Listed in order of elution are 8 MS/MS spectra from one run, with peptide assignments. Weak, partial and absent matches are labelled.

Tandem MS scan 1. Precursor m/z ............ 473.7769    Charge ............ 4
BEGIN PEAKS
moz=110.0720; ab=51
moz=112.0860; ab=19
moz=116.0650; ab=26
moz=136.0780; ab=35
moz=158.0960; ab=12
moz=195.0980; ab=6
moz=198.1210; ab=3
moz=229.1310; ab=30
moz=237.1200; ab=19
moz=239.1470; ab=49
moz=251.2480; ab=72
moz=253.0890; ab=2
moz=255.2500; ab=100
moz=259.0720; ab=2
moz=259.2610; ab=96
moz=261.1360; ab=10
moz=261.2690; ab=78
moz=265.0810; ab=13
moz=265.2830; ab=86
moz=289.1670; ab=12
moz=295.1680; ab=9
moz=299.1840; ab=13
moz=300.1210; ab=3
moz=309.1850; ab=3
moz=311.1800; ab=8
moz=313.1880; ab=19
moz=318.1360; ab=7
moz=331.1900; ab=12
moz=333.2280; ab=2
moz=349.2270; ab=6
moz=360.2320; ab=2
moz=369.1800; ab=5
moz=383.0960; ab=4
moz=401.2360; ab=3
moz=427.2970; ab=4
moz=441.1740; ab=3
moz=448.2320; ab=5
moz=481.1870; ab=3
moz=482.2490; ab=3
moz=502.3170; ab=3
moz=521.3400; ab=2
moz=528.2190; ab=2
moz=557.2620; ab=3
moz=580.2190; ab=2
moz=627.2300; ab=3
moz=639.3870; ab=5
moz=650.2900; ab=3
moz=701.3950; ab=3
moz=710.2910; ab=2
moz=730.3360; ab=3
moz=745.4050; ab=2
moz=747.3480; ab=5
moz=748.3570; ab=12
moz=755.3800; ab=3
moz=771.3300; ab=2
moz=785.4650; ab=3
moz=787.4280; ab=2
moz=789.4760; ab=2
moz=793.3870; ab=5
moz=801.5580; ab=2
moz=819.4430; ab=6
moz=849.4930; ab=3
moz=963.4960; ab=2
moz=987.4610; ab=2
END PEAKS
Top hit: unidentified

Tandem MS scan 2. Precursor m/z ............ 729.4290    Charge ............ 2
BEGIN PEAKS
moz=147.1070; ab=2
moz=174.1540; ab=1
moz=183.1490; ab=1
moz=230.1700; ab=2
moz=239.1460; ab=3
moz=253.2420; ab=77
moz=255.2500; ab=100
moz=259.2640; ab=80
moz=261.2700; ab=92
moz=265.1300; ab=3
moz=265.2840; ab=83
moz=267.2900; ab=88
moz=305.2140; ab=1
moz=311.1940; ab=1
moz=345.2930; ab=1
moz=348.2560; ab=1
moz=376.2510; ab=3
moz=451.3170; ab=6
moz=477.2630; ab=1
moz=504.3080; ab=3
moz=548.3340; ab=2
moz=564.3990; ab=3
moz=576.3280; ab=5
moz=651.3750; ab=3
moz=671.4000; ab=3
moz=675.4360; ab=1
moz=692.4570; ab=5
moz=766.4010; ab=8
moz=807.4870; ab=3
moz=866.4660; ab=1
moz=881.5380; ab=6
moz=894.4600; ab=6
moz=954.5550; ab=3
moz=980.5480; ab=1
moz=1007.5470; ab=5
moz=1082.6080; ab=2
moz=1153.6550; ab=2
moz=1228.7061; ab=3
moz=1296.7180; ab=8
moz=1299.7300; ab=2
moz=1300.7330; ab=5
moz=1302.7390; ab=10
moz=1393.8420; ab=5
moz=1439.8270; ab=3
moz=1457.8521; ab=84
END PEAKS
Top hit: (+304.21)-AQFDQLK(+304.21)
How sure: 0.55
Alternative assignments: (+304.21)-AGAFDQLK(+304.21) (prob. 0.35)
Peak identities, assuming the first:
BEGIN PEAKS
moz=147.1070; ab=2; id=n/a
moz=174.1540; ab=1; id=n/a
moz=183.1490; ab=1; id=n/a
moz=230.1700; ab=2; id=n/a
moz=239.1460; ab=3; id=n/a
moz=253.2420; ab=77; id=n/a
moz=255.2500; ab=100; id=n/a
moz=259.2640; ab=80; id=n/a
moz=261.2700; ab=92; id=n/a
moz=265.1300; ab=3; id=n/a
moz=265.2840; ab=83; id=n/a
moz=267.2900; ab=88; id=n/a
moz=305.2140; ab=1; id=whole tag
moz=311.1940; ab=1; id=n/a
moz=345.2930; ab=1; id=n/a
moz=348.2560; ab=1; id=a1
moz=376.2510; ab=3; id=b1
moz=451.3170; ab=6; id=y1
moz=477.2630; ab=1; id=n/a
moz=504.3080; ab=3; id=b2
moz=548.3340; ab=2; id=n/a
moz=564.3990; ab=3; id=y2
moz=576.3280; ab=5; id=n/a
moz=651.3750; ab=3; id=b3
moz=671.4000; ab=3; id=n/a
moz=675.4360; ab=1; id=y3-NH3
moz=692.4570; ab=5; id=y3
moz=766.4010; ab=8; id=b4
moz=807.4870; ab=3; id=y4
moz=866.4660; ab=1; id=a5
moz=881.5380; ab=6; id=n/a
moz=894.4600; ab=6; id=b5
moz=954.5550; ab=3; id=y5
moz=980.5480; ab=1; id=n/a
moz=1007.5470; ab=5; id=b6
moz=1082.6080; ab=2; id=y6
moz=1153.6550; ab=2; id=n/a
moz=1228.7061; ab=3; id=n/a
moz=1296.7180; ab=8; id=n/a
moz=1299.7300; ab=2; id=n/a
moz=1300.7330; ab=5; id=n/a
moz=1302.7390; ab=10; id=n/a
moz=1393.8420; ab=5; id=n/a
moz=1439.8270; ab=3; id=n/a
moz=1457.8521; ab=84; id=precursor
END PEAKS

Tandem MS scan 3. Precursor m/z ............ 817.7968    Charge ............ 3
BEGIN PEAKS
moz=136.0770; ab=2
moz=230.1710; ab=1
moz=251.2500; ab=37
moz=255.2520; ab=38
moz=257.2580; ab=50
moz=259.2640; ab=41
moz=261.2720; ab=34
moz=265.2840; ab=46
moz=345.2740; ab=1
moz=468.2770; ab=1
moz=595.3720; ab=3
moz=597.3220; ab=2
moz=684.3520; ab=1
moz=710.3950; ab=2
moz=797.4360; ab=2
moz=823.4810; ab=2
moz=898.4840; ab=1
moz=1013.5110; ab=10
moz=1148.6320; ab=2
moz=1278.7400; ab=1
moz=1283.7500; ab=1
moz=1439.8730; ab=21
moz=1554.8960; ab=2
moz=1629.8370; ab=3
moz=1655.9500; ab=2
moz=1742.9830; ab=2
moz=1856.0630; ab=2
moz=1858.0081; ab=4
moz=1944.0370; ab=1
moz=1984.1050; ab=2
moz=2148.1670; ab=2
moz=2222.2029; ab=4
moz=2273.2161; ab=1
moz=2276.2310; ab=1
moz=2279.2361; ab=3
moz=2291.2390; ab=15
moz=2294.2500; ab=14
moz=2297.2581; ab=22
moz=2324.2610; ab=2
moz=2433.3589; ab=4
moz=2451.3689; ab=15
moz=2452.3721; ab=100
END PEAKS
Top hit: no reliable match
Some peaks fit a peptide that may have been co-isolated: (+304.21)-YESLTDPSK(+304.21)LDSGK(+304.21), 3+, precursor 818.13. Ions: y3 (595.37) | b2 (597.32) | b3 (684.35) | b4 (797.44) | y5 (823.48) | b5 (898.48) | b6 (1013.51) | y8 (1439.87) | y9 (1554.90) | y10 (1655.95) | b10 (1742.98) | y12 (1856.06) | b11 (1858.01)

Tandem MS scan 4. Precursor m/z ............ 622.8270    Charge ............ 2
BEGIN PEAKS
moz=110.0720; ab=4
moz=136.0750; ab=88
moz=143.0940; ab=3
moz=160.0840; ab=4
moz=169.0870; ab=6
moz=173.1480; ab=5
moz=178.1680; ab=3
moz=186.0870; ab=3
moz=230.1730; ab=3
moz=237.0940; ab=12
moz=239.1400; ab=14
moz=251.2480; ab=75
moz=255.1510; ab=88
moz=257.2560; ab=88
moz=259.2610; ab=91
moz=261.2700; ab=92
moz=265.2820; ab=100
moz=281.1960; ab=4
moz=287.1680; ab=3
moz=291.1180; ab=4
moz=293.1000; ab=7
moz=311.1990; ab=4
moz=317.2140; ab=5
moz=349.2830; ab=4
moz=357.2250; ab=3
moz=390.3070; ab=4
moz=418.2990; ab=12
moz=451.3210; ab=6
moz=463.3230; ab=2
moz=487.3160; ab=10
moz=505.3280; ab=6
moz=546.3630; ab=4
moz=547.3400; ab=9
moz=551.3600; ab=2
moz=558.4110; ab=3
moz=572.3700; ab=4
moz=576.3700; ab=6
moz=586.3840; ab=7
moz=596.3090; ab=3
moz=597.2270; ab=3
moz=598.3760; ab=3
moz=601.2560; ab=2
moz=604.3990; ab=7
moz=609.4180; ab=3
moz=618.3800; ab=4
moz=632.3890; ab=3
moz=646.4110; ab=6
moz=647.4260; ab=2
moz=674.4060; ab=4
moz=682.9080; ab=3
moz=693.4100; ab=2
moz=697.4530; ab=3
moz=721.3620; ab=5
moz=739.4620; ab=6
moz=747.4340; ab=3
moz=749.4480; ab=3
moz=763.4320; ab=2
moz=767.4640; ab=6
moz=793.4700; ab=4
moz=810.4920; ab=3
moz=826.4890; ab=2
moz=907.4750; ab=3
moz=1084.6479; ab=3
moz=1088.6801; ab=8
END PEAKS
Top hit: none found

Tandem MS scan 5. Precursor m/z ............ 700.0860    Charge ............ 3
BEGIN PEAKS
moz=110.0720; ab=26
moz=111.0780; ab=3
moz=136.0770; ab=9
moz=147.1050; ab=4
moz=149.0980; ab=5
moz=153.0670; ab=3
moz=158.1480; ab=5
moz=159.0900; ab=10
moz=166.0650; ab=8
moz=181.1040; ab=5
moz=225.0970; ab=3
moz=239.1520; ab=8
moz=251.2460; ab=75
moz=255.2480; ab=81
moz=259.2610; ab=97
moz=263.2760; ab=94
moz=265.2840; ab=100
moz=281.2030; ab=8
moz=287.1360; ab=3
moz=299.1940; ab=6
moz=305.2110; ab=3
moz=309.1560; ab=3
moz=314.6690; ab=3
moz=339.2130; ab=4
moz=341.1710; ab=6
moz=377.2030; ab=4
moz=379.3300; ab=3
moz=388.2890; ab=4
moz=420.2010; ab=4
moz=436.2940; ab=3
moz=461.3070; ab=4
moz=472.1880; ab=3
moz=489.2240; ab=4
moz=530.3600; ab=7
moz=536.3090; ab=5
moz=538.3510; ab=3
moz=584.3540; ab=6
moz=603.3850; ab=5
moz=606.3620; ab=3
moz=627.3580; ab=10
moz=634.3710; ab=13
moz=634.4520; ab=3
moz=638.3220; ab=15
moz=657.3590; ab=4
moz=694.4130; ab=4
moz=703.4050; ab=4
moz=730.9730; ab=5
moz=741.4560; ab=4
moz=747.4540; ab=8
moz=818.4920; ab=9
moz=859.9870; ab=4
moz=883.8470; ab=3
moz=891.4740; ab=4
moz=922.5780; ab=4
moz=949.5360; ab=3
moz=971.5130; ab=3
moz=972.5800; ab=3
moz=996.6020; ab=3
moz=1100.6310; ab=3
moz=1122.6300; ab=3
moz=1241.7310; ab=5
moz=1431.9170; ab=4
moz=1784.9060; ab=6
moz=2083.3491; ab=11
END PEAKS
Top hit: unidentified

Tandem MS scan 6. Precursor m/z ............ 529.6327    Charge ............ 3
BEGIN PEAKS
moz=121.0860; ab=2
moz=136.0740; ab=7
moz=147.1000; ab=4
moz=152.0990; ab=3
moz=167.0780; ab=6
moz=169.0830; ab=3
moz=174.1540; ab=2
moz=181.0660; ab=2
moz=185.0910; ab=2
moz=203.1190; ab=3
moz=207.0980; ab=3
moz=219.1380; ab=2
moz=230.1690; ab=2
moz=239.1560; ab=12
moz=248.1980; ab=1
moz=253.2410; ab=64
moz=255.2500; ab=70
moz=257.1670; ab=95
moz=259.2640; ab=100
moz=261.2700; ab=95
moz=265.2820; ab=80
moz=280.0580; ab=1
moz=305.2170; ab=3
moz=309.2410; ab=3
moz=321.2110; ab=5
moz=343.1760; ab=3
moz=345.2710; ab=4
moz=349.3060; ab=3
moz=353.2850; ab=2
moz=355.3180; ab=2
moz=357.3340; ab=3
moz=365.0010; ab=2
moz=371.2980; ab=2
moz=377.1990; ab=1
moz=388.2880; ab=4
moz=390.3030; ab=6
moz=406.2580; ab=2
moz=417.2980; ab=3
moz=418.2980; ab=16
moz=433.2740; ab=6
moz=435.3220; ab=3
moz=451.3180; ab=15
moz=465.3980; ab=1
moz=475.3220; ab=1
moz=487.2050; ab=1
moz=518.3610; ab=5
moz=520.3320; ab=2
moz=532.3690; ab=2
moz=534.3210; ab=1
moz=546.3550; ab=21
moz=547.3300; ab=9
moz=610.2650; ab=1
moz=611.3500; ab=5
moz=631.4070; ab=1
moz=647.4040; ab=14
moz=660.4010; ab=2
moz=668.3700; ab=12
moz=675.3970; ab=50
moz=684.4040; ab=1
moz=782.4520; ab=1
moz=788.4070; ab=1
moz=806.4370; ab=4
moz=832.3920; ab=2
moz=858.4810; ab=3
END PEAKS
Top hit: (+304.21)-LQEMLGC(+57.02)K(+304.21)
How sure: 0.95
Peak identities:
BEGIN PEAKS
moz=121.0860; ab=2; id=n/a
moz=136.0740; ab=7; id=n/a
moz=147.1000; ab=4; id=n/a
moz=152.0990; ab=3; id=n/a
moz=167.0780; ab=6; id=n/a
moz=169.0830; ab=3; id=n/a
moz=174.1540; ab=2; id=n/a
moz=181.0660; ab=2; id=n/a
moz=185.0910; ab=2; id=n/a
moz=203.1190; ab=3; id=n/a
moz=207.0980; ab=3; id=n/a
moz=219.1380; ab=2; id=n/a
moz=230.1690; ab=2; id=n/a
moz=239.1560; ab=12; id=n/a
moz=248.1980; ab=1; id=n/a
moz=253.2410; ab=64; id=n/a
moz=255.2500; ab=70; id=n/a
moz=257.1670; ab=95; id=n/a
moz=259.2640; ab=100; id=n/a
moz=261.2700; ab=95; id=n/a
moz=265.2820; ab=80; id=n/a
moz=280.0580; ab=1; id=n/a
moz=305.2170; ab=3; id=n/a
moz=309.2410; ab=3; id=n/a
moz=321.2110; ab=5; id=n/a
moz=343.1760; ab=3; id=n/a
moz=345.2710; ab=4; id=n/a
moz=349.3060; ab=3; id=n/a
moz=353.2850; ab=2; id=n/a
moz=355.3180; ab=2; id=n/a
moz=357.3340; ab=3; id=n/a
moz=365.0010; ab=2; id=n/a
moz=371.2980; ab=2; id=n/a
moz=377.1990; ab=1; id=n/a
moz=388.2880; ab=4; id=n/a
moz=390.3030; ab=6; id=a1
moz=406.2580; ab=2; id=n/a
moz=417.2980; ab=3; id=n/a
moz=418.2980; ab=16; id=b1
moz=433.2740; ab=6; id=n/a
moz=435.3220; ab=3; id=n/a
moz=451.3180; ab=15; id=y1
moz=465.3980; ab=1; id=n/a
moz=475.3220; ab=1; id=n/a
moz=487.2050; ab=1; id=n/a
moz=518.3610; ab=5; id=a2
moz=520.3320; ab=2; id=n/a
moz=532.3690; ab=2; id=n/a
moz=534.3210; ab=1; id=n/a
moz=546.3550; ab=21; id=b2
moz=547.3300; ab=9; id=n/a
moz=610.2650; ab=1; id=n/a
moz=611.3500; ab=5; id=y2
moz=631.4070; ab=1; id=n/a
moz=647.4040; ab=14; id=a3
moz=660.4010; ab=2; id=n/a
moz=668.3700; ab=12; id=y3
moz=675.3970; ab=50; id=b3
moz=684.4040; ab=1; id=n/a
moz=782.4520; ab=1; id=n/a
moz=788.4070; ab=1; id=n/a
moz=806.4370; ab=4; id=b4
moz=832.3920; ab=2; id=n/a
moz=858.4810; ab=3; id=n/a
END PEAKS

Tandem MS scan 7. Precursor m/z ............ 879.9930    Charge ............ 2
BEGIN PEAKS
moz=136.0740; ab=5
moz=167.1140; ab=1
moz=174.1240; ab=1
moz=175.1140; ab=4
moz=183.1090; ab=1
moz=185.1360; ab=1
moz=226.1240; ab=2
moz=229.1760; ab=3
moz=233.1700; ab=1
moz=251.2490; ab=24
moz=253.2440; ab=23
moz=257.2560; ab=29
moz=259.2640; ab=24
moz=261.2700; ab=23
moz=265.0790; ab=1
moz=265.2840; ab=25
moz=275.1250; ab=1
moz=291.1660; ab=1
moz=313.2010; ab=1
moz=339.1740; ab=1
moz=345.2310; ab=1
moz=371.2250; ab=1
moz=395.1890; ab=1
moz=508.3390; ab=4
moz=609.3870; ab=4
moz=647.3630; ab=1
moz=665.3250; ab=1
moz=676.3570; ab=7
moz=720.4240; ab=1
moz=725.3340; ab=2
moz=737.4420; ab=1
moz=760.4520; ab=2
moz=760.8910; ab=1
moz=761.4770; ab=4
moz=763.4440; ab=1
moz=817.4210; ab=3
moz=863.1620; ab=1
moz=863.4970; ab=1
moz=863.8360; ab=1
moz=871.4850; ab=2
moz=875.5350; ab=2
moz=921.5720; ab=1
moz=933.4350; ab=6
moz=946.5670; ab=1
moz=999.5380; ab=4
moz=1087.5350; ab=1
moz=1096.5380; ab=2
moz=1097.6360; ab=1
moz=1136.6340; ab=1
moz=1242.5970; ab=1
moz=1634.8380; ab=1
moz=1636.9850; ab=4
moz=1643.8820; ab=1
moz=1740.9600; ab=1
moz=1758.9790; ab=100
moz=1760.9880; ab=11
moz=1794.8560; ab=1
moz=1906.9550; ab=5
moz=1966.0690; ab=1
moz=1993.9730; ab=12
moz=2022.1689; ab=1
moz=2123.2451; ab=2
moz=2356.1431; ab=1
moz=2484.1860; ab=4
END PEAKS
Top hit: no confident match
Some peaks fit a peptide that may have been co-isolated: (+304.21)-VEPADRYPQC(+57.02)LC(+57.02)LSPTYELALQTGK(+304.21), 4+, precursor 880.21. Ions: y2 (508.34) | y3 (609.39) | y6 (921.57) | b13 (1906.96) | b14 (1993.97) | b18 (2484.19)

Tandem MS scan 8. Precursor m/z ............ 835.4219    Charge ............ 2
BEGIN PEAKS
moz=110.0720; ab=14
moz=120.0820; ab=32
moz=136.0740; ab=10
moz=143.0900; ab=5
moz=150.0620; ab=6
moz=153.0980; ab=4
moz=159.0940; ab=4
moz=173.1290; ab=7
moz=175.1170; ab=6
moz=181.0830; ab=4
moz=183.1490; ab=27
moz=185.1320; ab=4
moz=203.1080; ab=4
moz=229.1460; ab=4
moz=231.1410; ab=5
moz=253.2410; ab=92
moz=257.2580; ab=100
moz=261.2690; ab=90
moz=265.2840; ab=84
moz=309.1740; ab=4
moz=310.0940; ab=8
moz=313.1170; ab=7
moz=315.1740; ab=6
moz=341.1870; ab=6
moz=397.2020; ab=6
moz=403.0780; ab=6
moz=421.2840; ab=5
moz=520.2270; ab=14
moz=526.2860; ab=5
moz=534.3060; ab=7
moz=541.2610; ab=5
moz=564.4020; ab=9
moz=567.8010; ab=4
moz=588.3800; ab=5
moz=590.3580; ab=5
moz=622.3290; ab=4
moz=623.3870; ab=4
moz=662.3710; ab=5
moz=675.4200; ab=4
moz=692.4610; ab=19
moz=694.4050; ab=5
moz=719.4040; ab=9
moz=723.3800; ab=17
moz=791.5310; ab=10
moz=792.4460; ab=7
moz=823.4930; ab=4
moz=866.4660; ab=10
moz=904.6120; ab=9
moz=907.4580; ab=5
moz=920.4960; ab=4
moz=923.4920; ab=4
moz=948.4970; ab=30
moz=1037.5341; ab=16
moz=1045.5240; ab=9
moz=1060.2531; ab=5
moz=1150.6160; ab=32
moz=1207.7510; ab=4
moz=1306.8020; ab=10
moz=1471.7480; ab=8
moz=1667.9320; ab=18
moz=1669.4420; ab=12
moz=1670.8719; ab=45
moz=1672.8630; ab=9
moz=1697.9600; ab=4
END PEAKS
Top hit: unassigned

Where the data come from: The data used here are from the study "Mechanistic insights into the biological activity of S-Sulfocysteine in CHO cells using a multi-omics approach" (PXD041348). The biological source of the sample is Cricetulus griseus. Proteins were subjected to digestion with trypsin. Acquisition instrument: timsTOF Pro.